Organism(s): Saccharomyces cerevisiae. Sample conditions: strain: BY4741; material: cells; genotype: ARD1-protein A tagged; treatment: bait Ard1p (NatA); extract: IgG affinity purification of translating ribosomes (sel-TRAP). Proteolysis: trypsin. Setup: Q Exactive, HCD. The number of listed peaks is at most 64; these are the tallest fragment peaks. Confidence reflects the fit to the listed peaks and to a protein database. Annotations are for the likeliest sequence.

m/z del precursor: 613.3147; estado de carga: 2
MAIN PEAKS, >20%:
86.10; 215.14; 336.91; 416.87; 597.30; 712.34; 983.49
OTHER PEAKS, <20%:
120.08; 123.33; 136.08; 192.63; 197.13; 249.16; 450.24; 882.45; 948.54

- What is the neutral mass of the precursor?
  The m/z less the proton mass (1.00728), all multiplied by 2, is 1224.615 Da.

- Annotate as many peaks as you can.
  a(2) (215.14); imm(L/I) (86.10); y(6) (712.34); y(9) (983.49); y(5) (597.30); y(8) (882.45); imm(F) (120.08); y(4) (450.24)

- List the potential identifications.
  {"EITGLDFFGAR": 0.99}

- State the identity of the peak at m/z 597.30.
  The ion observed at m/z 597.30 is y(5). It represents the last 5 residues (FFGAR), charge 1+.

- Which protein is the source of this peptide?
  Vacuolar protein sorting-associated protein 8 (VPS8, P39702), residues 197 to 207.